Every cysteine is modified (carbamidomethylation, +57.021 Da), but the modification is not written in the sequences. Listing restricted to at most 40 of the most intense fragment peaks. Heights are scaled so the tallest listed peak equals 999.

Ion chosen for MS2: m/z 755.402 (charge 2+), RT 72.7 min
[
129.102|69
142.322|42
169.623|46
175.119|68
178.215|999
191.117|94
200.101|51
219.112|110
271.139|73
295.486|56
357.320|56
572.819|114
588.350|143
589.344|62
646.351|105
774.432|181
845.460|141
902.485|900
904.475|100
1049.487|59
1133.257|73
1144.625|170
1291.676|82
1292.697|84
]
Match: AFFK[GG]GAWSNVLR (99%)
Monoisotopic mass: 1508.7888 Da
Explained intensity: 54%
Bond coverage: 7 of 11
Order not fixed by the main ion series: A1-F2, S8-L11
Fragment ions:
902.485	y8
774.432	y6
1144.625	y9
588.350	y5
845.460	y7
572.819	y9(2+)
219.112	b2
646.351	y10(2+)
191.117	a2
1291.676	y10
175.119	y1

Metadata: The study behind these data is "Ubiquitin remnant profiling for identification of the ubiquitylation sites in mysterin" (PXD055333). The sample material stems from Homo sapiens. Sample conditions: strain: HEK293T; material: cells; genotype: mysterin RING finger mutant (H4014N) overexpression; extract: K-ε-GG ubiquitin remnant peptide enrichment. Enzymatic digestion was performed using trypsin. Instrument: Orbitrap Fusion Lumos; fragmentation: HCD.